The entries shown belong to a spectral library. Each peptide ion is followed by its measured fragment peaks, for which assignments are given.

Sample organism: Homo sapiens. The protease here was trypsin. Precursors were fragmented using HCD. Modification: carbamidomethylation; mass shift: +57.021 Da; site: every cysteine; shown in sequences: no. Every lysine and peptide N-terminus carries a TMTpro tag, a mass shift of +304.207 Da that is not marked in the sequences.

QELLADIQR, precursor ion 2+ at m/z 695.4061
110.071 2382;
112.087 947 = imm. R-NH3;
115.087 588;
116.071 706;
120.081 1328;
136.076 750;
158.092 1457 = y1-NH3;
175.119 7593 = y1;
227.750 689;
229.119 683;
230.171 3232;
232.179 1033;
233.181 1405;
242.151 576;
269.125 833;
286.151 1738 = y2-NH3;
303.179 714 = y2;
304.160 859;
305.215 3321 = tag ion;
338.206 726;
388.290 1422;
390.308 592;
392.249 616;
404.285 780;
416.262 9999 = y3;
418.300 1806;
433.275 1823 = b1;
451.321 5588;
462.303 679;
514.266 678 = y4-NH3;
517.367 1043;
531.289 791 = y4;
562.316 2350 = b2;
582.357 740;
602.327 797 = y5;
646.411 2874;
664.407 777;
667.377 590;
675.401 3681 = b3;
677.347 824;
678.332 1285;
686.895 728 = prec-NH3++;
715.413 688 = y6;
745.481 745;
746.484 829;
788.486 1693 = b4;
828.492 1810 = y7;
859.523 923 = b5;
957.537 1564 = y8;
974.549 4142 = b6;
1157.639 717;
1160.639 1100;
1166.674 583;
1211.638 1437;
1212.636 1444;
1214.659 790;
1215.665 1196;
1217.659 1467;
1227.670 2372;
1228.664 6318;
1229.665 8057;
1232.675 5260;
1233.679 6063;
1234.680 7072
P(correct): 0.99

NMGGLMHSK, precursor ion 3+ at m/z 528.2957
110.071 9999 = imm. H;
120.081 453;
136.076 625;
158.093 664;
166.061 419;
175.119 1102;
205.064 1479;
207.643 2232;
209.095 499;
215.114 440;
221.095 508;
221.641 1229;
225.098 602 = internal HS;
227.753 662;
230.172 898;
233.180 464;
249.114 494;
256.152 889;
269.106 420 = internal MH;
304.167 1066;
305.216 1418 = tag ion;
315.681 399;
321.212 664;
323.225 1317;
329.205 808 = y3-H2O++;
338.210 1149 = y3++;
369.213 669;
374.214 783;
388.292 836;
414.281 392;
419.260 1431 = b1;
442.275 1068;
450.318 735;
451.239 1098;
451.321 4201 = y1;
473.284 677;
500.756 566;
511.850 948;
519.359 1500;
538.354 4565 = y2;
552.369 586;
579.380 533;
604.324 707;
607.321 594 = b3;
664.342 6005 = b4;
672.380 463;
675.412 1805 = y3;
703.360 448;
711.367 1255;
712.361 1506;
714.881 608;
749.432 2087 = a5;
777.427 4077 = b5;
806.456 568 = y4;
876.572 411;
877.568 424;
880.471 396 = a6;
882.436 566;
884.446 427;
908.466 2203 = b6;
1245.565 422;
1259.593 922;
1261.572 1300;
1263.582 1288
P(correct): 0.99

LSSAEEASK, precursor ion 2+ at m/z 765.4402
110.071 5838;
112.087 761;
120.081 1319;
136.075 670;
175.119 3811;
178.134 942;
223.155 6415;
227.747 1348;
230.172 3419;
232.178 1487;
233.182 1949;
251.150 3360;
269.124 689;
305.216 4917 = tag ion;
376.287 804;
388.289 1254;
390.306 1574 = a1;
396.203 1752;
404.283 2189;
414.212 1312;
418.300 4855 = b1;
451.321 4826 = y1;
502.334 4546;
505.332 2154 = b2;
517.369 850;
538.353 2538 = y2;
552.372 901;
588.400 703;
592.366 1536 = b3;
609.392 2269 = y3;
650.416 957;
663.406 2180 = b4;
702.448 2850;
738.436 2851 = y4;
747.424 1126;
748.419 3284;
792.441 2628 = b5;
828.431 2301;
839.484 693;
840.484 1342;
867.478 1243 = y5;
921.489 3046 = b6;
938.512 928 = y6;
992.523 2754 = b7;
1013.512 1432;
1025.547 1483 = y7;
1079.553 1593 = b8;
1097.565 829;
1112.577 2785 = y8;
1126.593 2364;
1225.660 1410;
1279.694 926;
1297.692 992;
1300.701 1334;
1350.723 1123;
1351.709 1350;
1354.711 839;
1356.735 1192;
1367.747 3352;
1368.732 6892;
1369.730 9999;
1372.745 7262;
1373.745 7904;
1374.746 9575
P(correct): 0.99

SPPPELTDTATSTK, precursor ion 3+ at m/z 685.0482
110.071 1243;
136.075 487;
171.076 403 = internal TS-H2O;
173.092 406 = internal TA;
175.119 559;
189.087 363 = internal TS;
199.071 423 = internal TD-H2O;
217.082 790 = internal TD;
227.102 324 = internal PE;
230.172 1745;
231.157 907;
232.141 346;
232.179 571;
233.182 1292;
236.149 485;
245.154 719;
293.681 1661;
300.119 987 = internal TDT-H2O;
305.216 1812 = tag ion;
318.130 379 = internal TDT;
323.227 603;
324.155 340 = internal PPE;
342.208 615;
362.238 318;
364.255 389 = a1;
374.238 793;
388.290 915;
392.249 4856 = b1;
406.264 1326;
406.729 1186;
421.208 1378 = internal PPPE;
427.301 885;
451.322 9999 = y1;
456.258 390;
463.271 1327;
463.772 1441;
471.292 465 = b2-H2O;
474.267 377;
489.302 561 = b2;
504.789 325;
505.290 426;
513.794 485;
514.296 589;
534.292 684 = internal PPPEL;
552.370 2329 = y2;
603.382 548;
604.321 355;
608.829 592;
611.326 611;
614.385 1568;
624.370 348;
639.403 1970 = y3;
667.414 770;
679.694 428;
740.450 2193 = y4;
750.366 500;
811.487 624 = y5;
812.448 3943 = b5;
834.409 312;
853.451 348;
925.534 1039 = b6;
947.491 430;
949.496 374;
950.001 540
P(correct): 0.99

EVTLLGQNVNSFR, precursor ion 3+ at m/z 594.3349
110.071 1716;
115.087 402;
120.081 2499 = imm. F;
136.075 1609;
141.102 401;
158.092 861 = y1-NH3;
169.061 654;
169.097 714;
171.113 474 = internal LG;
175.119 2644 = y1;
186.087 1413 = internal GQ;
186.123 931 = internal NV-CO;
207.113 429;
214.118 579 = internal NV;
226.082 503;
230.171 711;
283.104 548;
300.130 743 = internal GQN;
305.161 665 = y2-NH3;
305.215 1230 = tag ion;
308.686 1072;
322.187 747 = y2;
323.226 942;
354.176 564;
376.289 453;
390.153 829;
392.191 477 = y3-NH3;
404.283 1235;
406.263 554 = a1;
409.219 1213 = y3;
410.201 393;
434.258 4353 = b1;
447.666 1100;
451.321 1478;
481.241 563;
505.332 444 = a2;
506.234 962 = y4-NH3;
523.261 3200 = y4;
533.327 3554 = b2;
590.344 1284;
606.380 500 = a3;
616.363 6327 = b3-H2O;
622.329 2027 = y5;
632.313 447;
634.374 9999 = b3;
701.409 411;
703.433 435;
719.347 596 = y6-NH3;
719.472 1190;
720.466 877;
729.447 1688 = b4-H2O;
736.371 3193 = y6;
747.458 6762 = b4;
847.404 729 = y7-NH3;
860.542 769 = b5;
864.431 1076 = y7;
865.433 1222;
904.425 1616 = y8-NH3;
917.564 538 = b6;
921.451 5029 = y8;
922.453 6205;
1018.515 391;
1034.538 922 = y9;
1035.537 1745
P(correct): 0.99